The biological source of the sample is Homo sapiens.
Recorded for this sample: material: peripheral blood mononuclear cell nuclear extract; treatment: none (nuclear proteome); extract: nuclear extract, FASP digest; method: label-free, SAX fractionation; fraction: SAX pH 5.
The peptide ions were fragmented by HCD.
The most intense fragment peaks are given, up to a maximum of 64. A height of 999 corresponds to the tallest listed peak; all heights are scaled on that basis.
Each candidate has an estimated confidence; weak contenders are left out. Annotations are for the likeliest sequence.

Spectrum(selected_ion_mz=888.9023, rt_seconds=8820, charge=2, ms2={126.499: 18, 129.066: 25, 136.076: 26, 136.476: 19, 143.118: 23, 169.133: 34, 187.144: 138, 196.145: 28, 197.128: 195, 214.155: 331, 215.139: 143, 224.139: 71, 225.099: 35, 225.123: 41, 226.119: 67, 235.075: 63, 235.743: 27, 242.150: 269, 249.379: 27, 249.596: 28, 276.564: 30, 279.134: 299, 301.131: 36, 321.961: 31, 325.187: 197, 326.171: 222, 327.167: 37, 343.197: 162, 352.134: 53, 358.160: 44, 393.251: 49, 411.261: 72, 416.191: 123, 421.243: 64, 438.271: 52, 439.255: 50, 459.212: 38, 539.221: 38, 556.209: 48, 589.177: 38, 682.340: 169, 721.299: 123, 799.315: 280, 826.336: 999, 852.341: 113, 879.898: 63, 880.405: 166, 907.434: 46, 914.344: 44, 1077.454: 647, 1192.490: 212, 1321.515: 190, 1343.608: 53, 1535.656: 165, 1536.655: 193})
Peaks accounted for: 1077.454: y9, 214.155: a2, 279.134: y2, 242.150: b2, 326.171: b3-NH3, 1192.490: y10, 325.187: b3-H2O, 197.128: LT-H2O internal, 1536.655: y13 isotope, 1321.515: y11, 682.340: b6-H2O, 1535.656: y13, 343.197: b3, 215.139: LT internal, 187.144: LT-CO internal, 721.299: y6, 416.191: y3, 852.341: y7, 224.139: b2-H2O, 226.119: PQ internal, 879.898: precursor-H2O(2+), 1343.608: b12-H2O, 438.271: b4-H2O, 439.255: b4-NH3, 358.160: LED internal, 225.123: b2-NH3, 539.221: y9(2+), 459.212: TLED internal, 225.099: SH internal, 136.076: Imm-Y
Peptide matches:
1) QLTLEDPQMSMSHPY, 99%
Modified residues: none
Molecular formula: C76H117N19O26S2
Calculated monoisotopic mass: 1775.7859 Da
Mass error: +2.4 ppm
Observed mass: 1775.790 Da
Residues whose order the peaks leave open: Q1-L2, P7-Q8, S10-S12, P14-Y15